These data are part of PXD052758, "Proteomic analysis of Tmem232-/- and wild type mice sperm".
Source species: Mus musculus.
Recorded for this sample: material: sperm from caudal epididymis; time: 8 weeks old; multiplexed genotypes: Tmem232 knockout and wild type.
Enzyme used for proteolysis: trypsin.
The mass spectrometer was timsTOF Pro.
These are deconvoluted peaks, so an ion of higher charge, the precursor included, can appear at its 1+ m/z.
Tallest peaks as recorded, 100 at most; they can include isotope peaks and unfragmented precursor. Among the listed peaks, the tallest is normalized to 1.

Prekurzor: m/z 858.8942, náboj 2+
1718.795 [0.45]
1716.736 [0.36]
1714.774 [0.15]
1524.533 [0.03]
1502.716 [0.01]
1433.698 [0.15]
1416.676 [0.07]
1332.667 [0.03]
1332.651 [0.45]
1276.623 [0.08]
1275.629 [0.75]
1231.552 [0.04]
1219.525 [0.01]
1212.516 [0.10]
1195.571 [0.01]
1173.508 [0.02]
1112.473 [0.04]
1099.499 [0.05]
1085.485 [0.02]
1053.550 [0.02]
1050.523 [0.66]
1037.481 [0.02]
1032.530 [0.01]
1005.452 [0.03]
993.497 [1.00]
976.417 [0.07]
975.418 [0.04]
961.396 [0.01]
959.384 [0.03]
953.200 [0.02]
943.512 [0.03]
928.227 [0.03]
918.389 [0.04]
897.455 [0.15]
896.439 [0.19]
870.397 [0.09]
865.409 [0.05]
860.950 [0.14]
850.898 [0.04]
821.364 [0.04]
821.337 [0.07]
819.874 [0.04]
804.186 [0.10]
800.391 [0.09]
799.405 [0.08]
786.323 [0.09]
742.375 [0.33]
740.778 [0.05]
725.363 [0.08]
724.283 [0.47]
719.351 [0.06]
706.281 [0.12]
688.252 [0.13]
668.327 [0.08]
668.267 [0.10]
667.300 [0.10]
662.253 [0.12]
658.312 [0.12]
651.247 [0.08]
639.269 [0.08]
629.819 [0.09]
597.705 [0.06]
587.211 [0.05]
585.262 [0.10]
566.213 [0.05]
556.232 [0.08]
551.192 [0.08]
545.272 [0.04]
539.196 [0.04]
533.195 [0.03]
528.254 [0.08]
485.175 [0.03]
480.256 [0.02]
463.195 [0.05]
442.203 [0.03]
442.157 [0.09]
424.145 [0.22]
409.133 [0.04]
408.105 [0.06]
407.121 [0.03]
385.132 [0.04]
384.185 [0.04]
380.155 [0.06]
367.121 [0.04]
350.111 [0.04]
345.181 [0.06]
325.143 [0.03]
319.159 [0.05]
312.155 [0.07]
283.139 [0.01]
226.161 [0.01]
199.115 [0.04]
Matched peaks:
283.14  GPQ internal
319.16  y3
367.12  b4-H2O
384.19  TGPQ internal
385.13  b4
424.15  b5-H2O
442.16  b5
629.82  y14-NH3++
658.31  y15-NH3++
706.28  b8-H2O
724.28  b8
742.38  y8
799.41  y9
821.34  b9
896.44  y10
918.39  b10
975.42  b11
993.50  y11
1032.53  y12-H2O
1050.52  y12
1173.51  b13
1212.52  b14-H2O
1275.63  y14
1276.62  y14 iso1
1332.65  y15
1416.68  y16-NH3
1433.70  y16
Likeliest peptide: N[-17.0265]GETGPQGPPGPTGPAGDK (70%)
Neutral mass: 1715.774 Da